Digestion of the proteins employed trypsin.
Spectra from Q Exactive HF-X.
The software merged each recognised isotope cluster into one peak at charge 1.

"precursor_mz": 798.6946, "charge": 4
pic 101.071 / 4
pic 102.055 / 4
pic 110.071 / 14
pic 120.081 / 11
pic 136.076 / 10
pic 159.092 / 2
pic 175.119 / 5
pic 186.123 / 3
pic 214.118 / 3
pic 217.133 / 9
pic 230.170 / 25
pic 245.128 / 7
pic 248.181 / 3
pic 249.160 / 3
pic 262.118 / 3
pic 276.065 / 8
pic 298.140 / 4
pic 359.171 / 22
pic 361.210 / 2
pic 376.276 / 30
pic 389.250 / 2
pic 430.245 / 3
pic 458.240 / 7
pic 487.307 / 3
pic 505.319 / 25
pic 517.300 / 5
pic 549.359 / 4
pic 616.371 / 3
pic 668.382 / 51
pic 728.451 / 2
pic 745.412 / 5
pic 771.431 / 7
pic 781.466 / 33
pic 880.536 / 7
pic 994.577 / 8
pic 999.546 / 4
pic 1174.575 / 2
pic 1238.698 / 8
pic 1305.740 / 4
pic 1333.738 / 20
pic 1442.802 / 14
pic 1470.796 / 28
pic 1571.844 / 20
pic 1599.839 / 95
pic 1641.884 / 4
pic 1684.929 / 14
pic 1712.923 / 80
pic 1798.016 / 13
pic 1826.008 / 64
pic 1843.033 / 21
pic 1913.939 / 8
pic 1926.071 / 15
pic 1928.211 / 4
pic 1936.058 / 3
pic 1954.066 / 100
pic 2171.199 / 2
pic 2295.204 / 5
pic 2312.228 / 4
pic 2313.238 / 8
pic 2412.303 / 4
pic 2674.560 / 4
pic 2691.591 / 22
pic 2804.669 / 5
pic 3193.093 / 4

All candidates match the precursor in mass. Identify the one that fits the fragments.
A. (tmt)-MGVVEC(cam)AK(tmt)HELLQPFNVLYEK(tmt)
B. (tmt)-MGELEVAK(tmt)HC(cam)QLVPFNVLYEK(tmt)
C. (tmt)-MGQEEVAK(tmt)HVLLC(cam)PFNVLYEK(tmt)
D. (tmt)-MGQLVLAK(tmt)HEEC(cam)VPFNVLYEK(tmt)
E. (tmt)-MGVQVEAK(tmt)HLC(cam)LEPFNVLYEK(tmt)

A

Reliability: near certain
Assignments: 101.071 = imm Q, 102.055 = imm E, 110.071 = imm H, 120.081 = imm F, 136.076 = imm Y, 186.123 = int NV-CO, 214.118 = int NV, 217.133 = int PF-CO, 230.170 = tag ion, 245.128 = int PF, 262.118 = int FN, 359.171 = int PFN, 361.210 = b1, 376.276 = y1, 458.240 = int PFNV, 487.307 = y2-H2O, 505.319 = y2, 517.300 = b3, 616.371 = b4, 668.382 = y3, 745.412 = b5, 781.466 = y4, 880.536 = y5, 994.577 = y6, 1238.698 = y8, 1305.740 = a8, 1333.738 = b8, 1442.802 = a9, 1470.796 = b9, 1571.844 = a10, 1599.839 = b10, 1684.929 = a11, 1712.923 = b11, 1798.016 = a12, 1826.008 = b12, 1926.071 = a13, 1936.058 = b13-H2O, 1954.066 = b13, 2295.204 = b16-NH3, 2312.228 = b16, 2313.238 = b16 isotope